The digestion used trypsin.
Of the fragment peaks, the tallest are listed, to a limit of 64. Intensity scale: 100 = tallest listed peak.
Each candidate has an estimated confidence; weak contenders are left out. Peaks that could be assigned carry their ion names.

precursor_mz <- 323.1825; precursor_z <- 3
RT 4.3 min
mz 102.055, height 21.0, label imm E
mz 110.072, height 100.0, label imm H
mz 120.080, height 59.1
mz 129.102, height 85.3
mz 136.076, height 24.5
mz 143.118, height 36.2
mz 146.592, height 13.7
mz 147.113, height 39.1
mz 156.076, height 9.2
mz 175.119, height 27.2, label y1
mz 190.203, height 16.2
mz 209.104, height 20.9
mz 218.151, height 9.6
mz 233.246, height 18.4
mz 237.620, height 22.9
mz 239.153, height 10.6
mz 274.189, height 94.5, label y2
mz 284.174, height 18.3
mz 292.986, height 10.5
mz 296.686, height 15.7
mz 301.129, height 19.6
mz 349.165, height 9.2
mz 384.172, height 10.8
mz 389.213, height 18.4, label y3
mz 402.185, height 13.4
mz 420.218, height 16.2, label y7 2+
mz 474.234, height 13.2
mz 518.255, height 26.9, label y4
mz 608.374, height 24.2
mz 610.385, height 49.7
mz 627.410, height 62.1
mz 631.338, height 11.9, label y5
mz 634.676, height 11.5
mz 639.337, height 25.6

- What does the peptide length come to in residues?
  8 residues.

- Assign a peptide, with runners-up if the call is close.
    KAHIEDVR 99%